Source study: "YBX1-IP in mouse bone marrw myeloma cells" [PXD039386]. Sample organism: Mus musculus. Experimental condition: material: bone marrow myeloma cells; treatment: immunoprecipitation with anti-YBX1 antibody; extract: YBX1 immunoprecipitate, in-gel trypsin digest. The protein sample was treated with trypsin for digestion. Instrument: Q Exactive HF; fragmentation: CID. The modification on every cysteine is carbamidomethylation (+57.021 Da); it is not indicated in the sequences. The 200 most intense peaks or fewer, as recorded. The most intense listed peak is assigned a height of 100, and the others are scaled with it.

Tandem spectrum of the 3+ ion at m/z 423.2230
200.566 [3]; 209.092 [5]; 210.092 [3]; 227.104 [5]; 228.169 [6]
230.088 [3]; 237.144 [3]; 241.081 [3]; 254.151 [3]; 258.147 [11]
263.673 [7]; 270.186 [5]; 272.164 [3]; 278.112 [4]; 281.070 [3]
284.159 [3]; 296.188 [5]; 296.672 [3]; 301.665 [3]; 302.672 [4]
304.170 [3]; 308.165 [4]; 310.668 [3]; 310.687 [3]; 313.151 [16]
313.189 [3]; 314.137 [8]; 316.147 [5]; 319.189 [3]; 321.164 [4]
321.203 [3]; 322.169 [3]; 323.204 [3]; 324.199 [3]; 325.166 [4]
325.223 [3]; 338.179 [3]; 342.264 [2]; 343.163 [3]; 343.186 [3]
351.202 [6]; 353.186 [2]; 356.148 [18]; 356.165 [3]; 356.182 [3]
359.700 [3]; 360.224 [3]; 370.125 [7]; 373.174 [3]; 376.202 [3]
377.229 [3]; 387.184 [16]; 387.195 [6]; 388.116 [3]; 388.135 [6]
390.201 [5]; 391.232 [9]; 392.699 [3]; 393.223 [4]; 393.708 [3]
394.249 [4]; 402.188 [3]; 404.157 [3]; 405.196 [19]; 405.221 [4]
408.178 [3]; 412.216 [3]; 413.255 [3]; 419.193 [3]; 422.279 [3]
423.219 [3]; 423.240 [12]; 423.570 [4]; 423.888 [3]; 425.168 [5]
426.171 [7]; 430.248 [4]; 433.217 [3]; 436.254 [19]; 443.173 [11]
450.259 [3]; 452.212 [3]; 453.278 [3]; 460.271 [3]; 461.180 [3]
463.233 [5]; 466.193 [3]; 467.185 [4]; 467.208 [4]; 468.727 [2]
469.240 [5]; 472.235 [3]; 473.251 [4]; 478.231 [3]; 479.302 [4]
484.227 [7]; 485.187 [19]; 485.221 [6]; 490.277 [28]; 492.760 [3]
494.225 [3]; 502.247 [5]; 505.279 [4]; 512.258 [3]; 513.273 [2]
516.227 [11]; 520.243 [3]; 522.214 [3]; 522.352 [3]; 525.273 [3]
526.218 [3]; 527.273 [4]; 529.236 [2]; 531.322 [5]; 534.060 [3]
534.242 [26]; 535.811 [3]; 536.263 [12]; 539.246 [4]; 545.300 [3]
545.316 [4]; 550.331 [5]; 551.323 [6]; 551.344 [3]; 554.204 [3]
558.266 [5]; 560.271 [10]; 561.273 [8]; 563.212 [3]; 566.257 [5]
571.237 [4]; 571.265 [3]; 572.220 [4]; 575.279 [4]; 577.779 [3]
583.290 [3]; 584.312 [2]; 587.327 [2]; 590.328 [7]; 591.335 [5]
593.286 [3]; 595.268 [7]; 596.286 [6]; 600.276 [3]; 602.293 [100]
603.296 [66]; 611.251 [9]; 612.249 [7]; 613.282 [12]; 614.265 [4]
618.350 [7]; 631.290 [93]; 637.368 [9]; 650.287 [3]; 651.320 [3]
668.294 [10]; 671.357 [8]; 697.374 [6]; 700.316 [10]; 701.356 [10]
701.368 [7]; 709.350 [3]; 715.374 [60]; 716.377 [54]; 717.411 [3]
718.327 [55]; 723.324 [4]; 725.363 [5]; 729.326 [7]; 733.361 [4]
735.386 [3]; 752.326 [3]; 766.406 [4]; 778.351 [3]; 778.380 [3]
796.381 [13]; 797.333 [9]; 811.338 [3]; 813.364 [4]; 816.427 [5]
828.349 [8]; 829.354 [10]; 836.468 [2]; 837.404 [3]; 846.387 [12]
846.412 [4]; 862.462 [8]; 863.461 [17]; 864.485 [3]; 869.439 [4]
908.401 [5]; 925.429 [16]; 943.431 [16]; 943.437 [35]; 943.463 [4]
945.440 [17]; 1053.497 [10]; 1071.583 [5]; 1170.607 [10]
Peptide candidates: {"PVKPQSPEEEK": "near certain"}
Chemical formula: C55H90N14O20; Backbone bonds with an ion: 8 of 10; Organism: Mus musculus; Observed mass: 1266.647 Da
Ions assigned:
ion	m/z
y3	405.196
y4	534.242
y5	631.290
y5++	316.147
y6	718.327
y7	846.387
y8	943.437
y9++	536.263
y10	1170.607
b3	325.223
b5	550.331
b6	637.368
b6++	319.189
b8	863.461
y2-H2O	258.147
y3-H2O	387.184
y4-H2O	516.227
y5-H2O	613.282
y5-NH3	614.265
y6-H2O	700.316
y7-NH3	829.354
y8-H2O	925.429
y9-H2O++	527.273
b6-NH3++	310.668
precursor+++	423.219
internal PQS	313.151
internal SPE	314.137
internal PEE	356.148
internal EEE-H2O	370.125
internal EEE	388.135
internal VKPQ	453.278
internal PEEE	485.187
internal PQSPE	539.246